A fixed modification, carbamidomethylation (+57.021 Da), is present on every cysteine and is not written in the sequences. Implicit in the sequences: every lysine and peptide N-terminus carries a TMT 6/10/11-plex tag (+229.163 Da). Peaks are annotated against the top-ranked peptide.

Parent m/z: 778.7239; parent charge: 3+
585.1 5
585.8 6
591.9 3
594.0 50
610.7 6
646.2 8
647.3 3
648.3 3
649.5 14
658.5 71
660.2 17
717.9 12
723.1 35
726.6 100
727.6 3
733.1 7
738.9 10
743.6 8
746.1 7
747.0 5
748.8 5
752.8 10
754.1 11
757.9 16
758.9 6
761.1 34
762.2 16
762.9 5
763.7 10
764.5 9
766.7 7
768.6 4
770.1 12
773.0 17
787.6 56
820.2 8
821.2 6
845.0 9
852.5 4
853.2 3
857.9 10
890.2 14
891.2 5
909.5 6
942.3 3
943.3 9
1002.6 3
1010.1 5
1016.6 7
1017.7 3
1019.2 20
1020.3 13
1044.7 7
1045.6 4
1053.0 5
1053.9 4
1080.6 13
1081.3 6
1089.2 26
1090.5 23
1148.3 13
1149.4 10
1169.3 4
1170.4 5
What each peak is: {"y6": 733.1, "y7": 820.2, "y10²⁺": 594.0, "y11²⁺": 658.5, "y12²⁺": 723.1, "y13²⁺": 787.6, "y14²⁺": 845.0, "b4": 646.2, "b5": 761.1, "b6": 890.2, "b7": 1019.2, "b8": 1148.3, "b11²⁺": 757.9, "b14²⁺": 943.3, "b16²⁺": 1044.7, "b17²⁺": 1080.6, "b4 M+1": 647.3, "b5 M+1": 762.2, "b6 M+1": 891.2, "b7 M+1": 1020.3, "b8 M+1": 1149.4}
Proposed sequence: SSLEDEEEPIRSPWFGAR - 0.99
Calculated mass: 2333.1491 Da
Mass error: +0.3 ppm
Share of listed intensity explained: 50%
Cleavages seen: 10 of 17
Species: Mus musculus
Neutral mass: 2333.150 Da
Stretches of unproven order: S1-E4, P9-R11, P13-W14, F15-G16

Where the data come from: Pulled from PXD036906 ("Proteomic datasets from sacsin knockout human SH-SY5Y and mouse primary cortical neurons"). The material is from Mus musculus. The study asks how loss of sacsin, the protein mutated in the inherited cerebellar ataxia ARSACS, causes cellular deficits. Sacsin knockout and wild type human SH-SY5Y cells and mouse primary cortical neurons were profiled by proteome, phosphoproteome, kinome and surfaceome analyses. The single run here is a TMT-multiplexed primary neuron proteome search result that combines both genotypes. The peptides come from proteins digested with trypsin. Method used for fragmentation: CID. The fragment scans are low resolution (about ±0.5 m/z).